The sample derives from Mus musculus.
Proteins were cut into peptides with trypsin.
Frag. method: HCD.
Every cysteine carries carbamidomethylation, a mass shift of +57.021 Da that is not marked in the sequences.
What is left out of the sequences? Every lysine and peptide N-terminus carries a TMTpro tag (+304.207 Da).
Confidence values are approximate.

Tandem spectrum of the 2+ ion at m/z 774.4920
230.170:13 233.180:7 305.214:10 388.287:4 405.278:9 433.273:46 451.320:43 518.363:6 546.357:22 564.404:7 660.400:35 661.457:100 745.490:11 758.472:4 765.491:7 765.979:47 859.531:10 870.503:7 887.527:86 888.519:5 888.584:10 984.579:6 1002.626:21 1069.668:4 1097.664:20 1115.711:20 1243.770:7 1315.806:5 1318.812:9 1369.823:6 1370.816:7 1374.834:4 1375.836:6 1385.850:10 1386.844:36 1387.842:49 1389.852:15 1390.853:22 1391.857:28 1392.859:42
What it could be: {"QINLNPLK": "99%"}
Modifications: only the fixed ones; Molecular formula: C58[13C]14H124N14[15N]4O18; Calculated monoisotopic mass: 1546.9692 Da; Share of listed intensity explained: 64%; Cleavages seen: 6 of 7; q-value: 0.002; From protein: Synaptophysin-like protein 1 (Sypl1, O09117); Taxon: Mus musculus; Measured neutral mass: 1546.969 Da; Termini: one end was not made by the enzyme
Peak assignments: 451.320 y1, 564.404 y2, 661.457 y3, 888.584 y5, 1002.626 y6, 1115.711 y7, 433.273 b1, 546.357 b2, 660.400 b3, 887.527 b5, 984.579 b6, 1097.664 b7, 758.472 y4-NH3, 870.503 b5-NH3, 405.278 a1, 518.363 a2, 859.531 a5, 1069.668 a7, 765.491 parent-H2O++, 765.979 parent-NH3++, 305.214 intact tag